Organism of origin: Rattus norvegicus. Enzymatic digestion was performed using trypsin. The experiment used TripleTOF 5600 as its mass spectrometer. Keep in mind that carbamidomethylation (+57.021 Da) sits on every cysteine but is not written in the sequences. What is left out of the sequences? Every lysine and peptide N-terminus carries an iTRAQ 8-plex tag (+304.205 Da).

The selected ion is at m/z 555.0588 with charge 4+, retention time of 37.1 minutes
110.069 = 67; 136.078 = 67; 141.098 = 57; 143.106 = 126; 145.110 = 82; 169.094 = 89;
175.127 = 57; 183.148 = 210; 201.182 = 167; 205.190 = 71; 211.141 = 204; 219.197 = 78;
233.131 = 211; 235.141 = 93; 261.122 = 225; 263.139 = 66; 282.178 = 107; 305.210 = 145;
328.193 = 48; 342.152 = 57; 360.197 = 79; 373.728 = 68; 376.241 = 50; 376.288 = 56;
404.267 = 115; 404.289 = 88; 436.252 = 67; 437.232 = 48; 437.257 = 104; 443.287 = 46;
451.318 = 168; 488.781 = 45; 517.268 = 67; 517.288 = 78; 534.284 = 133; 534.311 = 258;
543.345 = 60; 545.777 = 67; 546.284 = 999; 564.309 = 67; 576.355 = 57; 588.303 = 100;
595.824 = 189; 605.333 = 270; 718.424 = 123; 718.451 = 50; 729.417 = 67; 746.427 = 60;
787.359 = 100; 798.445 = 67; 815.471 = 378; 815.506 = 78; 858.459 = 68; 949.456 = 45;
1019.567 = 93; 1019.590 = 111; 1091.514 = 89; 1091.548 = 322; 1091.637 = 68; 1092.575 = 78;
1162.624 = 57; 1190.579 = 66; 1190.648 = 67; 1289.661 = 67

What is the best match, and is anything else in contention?
VRGEETDVVLPLAPYVR [secure, 99%]

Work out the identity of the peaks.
[(136.078, "imm. Y"), (263.139, "int. YV"), (360.197, "int. PYV"), (373.728, "b4^2"), (376.288, "a1"), (404.289, "b1"), (437.257, "y3"), (488.781, "b6^2"), (517.268, "y4-NH3"), (534.311, "y4"), (543.345, "b2-NH3"), (546.284, "b7^2"), (588.303, "y5-NH3"), (595.824, "b8^2"), (605.333, "y5"), (718.424, "y6"), (729.417, "b4-NH3"), (798.445, "y7-NH3"), (815.471, "y7"), (858.459, "b5-NH3"), (1091.548, "b7"), (1190.648, "b8")]

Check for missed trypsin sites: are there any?
The chain stayed uncut after R2, which makes 1.

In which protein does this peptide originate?
Neural cell adhesion molecule L1-like protein (Chl1, M0RC17), residues 680 to 696 (other genes whose proteins hold it: 1).